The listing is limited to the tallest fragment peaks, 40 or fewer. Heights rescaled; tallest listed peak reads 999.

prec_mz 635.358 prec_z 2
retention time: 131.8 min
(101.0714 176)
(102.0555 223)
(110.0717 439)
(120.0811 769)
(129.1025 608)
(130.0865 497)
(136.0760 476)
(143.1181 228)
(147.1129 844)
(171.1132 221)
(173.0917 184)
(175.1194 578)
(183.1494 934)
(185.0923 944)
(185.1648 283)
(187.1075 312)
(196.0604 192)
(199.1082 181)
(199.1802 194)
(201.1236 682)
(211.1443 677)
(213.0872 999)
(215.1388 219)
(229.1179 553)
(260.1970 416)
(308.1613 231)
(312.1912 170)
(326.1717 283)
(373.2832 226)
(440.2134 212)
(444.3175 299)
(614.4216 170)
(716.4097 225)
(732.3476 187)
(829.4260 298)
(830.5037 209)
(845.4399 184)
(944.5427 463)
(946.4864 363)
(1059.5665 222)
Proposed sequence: DPLNDTAVALLK
Assignment confidence: 0.99
Chemical formula: C56H96N14O19; Theoretical neutral mass: 1268.6976 Da; Intensity explained: 41%; Bond coverage: 8 of 11; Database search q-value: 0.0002; From protein: Myosin-3 (myo-3, P12844); Protein's organism: Caenorhabditis elegans; Measured neutral mass: 1268.701 Da; Stretches of unproven order: D1-P2, D5-T6, A7-V8
Fragment assignments:
- 129.1025: y1-H2O
- 130.0865: y1-NH3
- 147.1129: y1
- 185.0923: a2
- 213.0872: b2
- 260.1970: y2
- 308.1613: b3-H2O
- 326.1717: b3
- 373.2832: y3
- 440.2134: b4
- 444.3175: y4
- 614.4216: y6
- 830.5037: y8
- 944.5427: y9

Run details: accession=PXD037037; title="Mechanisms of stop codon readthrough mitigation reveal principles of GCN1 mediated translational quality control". Organisms in this study: Caenorhabditis elegans and Homo sapiens. The digestion used trypsin. The instrument was Q Exactive HF, and the fragmentation method was HCD.